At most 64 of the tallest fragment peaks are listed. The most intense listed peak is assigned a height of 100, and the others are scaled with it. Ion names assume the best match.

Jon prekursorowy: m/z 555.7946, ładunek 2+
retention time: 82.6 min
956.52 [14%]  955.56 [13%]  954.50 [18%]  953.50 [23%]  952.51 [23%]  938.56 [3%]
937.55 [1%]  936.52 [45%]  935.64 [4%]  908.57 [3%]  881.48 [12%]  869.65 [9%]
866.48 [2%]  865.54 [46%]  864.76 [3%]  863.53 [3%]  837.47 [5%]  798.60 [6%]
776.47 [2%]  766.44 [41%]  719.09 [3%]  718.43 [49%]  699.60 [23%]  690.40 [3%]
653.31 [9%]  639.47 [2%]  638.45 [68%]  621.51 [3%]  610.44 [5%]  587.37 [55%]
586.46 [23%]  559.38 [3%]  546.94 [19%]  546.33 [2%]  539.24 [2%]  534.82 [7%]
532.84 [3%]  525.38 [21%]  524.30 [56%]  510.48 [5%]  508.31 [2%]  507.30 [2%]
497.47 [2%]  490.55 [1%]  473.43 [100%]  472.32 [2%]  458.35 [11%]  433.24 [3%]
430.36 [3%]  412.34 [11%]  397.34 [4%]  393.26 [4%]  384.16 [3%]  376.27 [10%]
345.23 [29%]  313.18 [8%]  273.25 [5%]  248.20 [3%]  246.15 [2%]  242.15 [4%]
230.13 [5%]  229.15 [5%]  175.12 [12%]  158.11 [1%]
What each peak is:
- y1, 175.12
- y2-NH3, 229.15
- y2, 246.15
- b1, 345.23
- y3-NH3, 376.27
- y3, 393.26
- a2, 430.36
- b2, 458.35
- y4, 524.30
- y4 isotope, 525.38
- precursor-H2O^2+, 546.94
- a3, 559.38
- b3, 587.37
- y5, 653.31
- a4, 690.40
- b4, 718.43
- y6, 766.44
- a5, 837.47
- b5, 865.54
- b5 isotope, 866.48
- a6, 908.57
- b6, 936.52
- b6 isotope, 937.55
Proposed sequence: [TMT6plex]-DLEMFAR
Confidence: 99%
Other contenders: none
Formula: C46[13C]4H80N11[15N]O14S
Error: +0.4 ppm
Bond coverage: 6 of 6
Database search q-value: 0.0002
Taxon: Homo sapiens

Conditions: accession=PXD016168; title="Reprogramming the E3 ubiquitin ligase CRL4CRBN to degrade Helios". Organism: Homo sapiens. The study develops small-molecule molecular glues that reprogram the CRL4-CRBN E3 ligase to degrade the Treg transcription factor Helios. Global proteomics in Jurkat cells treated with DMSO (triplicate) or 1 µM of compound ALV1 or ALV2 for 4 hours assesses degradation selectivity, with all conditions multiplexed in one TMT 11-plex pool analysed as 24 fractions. The sample: run type: fraction series; strain: Jurkat; material: cells; health: T-cell acute lymphoblastic leukemia cell line; time: 4 hours; tmt channels: vehicle (DMSO) x3, ALV1 1 µM, ALV2 1 µM; fraction: 16. Digest: trypsin. Recorded with CID fragmentation (instrument: Orbitrap Fusion Lumos). Fragments were measured at unit resolution, so match them within 0.5 m/z.